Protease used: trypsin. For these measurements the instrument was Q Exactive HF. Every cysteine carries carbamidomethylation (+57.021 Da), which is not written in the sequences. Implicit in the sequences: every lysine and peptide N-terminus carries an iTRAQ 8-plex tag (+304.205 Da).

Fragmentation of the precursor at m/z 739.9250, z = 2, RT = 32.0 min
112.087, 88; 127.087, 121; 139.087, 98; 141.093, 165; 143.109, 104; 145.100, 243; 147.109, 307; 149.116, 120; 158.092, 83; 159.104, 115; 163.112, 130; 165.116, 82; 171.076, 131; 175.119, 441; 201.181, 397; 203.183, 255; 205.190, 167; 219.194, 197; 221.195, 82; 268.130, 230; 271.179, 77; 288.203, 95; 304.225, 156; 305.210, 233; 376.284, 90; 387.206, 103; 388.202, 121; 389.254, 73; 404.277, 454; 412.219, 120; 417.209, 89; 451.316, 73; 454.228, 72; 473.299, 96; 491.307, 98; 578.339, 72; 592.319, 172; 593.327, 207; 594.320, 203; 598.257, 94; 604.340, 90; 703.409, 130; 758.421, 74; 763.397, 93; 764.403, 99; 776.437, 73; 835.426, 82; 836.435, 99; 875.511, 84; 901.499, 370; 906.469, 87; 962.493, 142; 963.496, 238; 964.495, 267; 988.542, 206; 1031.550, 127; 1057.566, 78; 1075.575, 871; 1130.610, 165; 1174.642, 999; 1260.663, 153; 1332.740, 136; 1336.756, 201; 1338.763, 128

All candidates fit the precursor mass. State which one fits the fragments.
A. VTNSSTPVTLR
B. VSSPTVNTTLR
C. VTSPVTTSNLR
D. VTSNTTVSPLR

B
Per candidate, the matched b and y ions number 5 for A, 13 for B, 4 for C and 4 for D.

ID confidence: 0.99
Peaks accounted for:
ion	m/z
y1	175.119
y2	288.203
y3	389.254
y5	604.340
y6	703.409
y8	901.499
y9	988.542
y10	1075.575
b1	404.277
b2	491.307
b3	578.339
b5	776.437
b6	875.511
y1-NH3	158.092
y2-NH3	271.179
y10-H2O	1057.566
b2-H2O	473.299
b5-H2O	758.421
b9-NH3	1174.642
a1	376.284
int PTVN	412.219
imm. R-NH3	112.087
intact tag	305.210